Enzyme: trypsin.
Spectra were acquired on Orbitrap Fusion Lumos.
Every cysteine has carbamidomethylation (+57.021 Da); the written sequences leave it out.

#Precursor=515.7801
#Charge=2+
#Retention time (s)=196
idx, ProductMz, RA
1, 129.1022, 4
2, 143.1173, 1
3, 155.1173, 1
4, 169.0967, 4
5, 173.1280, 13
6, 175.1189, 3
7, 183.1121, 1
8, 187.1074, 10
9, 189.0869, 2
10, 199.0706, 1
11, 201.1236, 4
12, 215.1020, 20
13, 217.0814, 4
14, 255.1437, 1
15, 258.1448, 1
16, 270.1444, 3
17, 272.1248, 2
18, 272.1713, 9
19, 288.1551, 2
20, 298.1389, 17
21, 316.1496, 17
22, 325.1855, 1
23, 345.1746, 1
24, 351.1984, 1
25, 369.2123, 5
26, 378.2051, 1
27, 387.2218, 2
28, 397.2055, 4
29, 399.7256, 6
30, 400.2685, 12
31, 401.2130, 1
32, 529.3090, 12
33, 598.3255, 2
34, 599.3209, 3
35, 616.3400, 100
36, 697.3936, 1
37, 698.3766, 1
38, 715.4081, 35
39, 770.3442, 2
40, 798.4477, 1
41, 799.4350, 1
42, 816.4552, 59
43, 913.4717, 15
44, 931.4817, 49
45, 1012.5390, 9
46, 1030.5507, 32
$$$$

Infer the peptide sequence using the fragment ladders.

Precursor record: m/z 515.7801 | charge 2+ | neutral mass 1029.546 Da.

The y series is read from the C-terminus and starts from water plus a proton (19.018):
y1 175.1189: +156.1011 = R
y2 272.1713: +97.0524 = P
y3 400.2685: +128.0972 = K
y4 529.3090: +129.0405 = E
y5 616.3400: +87.0310 = S
y6 715.4081: +99.0681 = V
y7 816.4552: +101.0471 = T
y8 931.4817: +115.0265 = D
From the last y ion up to MH+: 99.07 = V

b ions read from the N-terminal end; the starting point is a proton (1.007):
b2 215.1020: +214.0947 = a mass that would fit D + V
b3 316.1496: +101.0476 = T

For the matched peptide, VDTVSEKPR, the calculated mass is 1029.545 Da.

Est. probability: 0.99
Identified fragments: 173.1280: int(TV-CO); 175.1189: y1; 183.1121: int(TV-H2O); 187.1074: a2; 189.0869: int(DT-CO); 199.0706: int(DT-H2O); 201.1236: int(TV); 215.1020: b2; 217.0814: int(DT); 255.1437: y2-NH3; 258.1448: int(EK); 272.1713: y2; 288.1551: a3; 298.1389: b3-H2O; 316.1496: b3; 345.1746: int(SEK); 397.2055: b4-H2O; 399.7256: y7-H2O^2; 400.2685: y3; 529.3090: y4; 598.3255: y5-H2O; 616.3400: y5; 697.3936: y6-H2O; 698.3766: y6-NH3; 715.4081: y6; 798.4477: y7-H2O; 799.4350: y7-NH3; 816.4552: y7; 913.4717: y8-H2O; 931.4817: y8; 1030.5507: precursor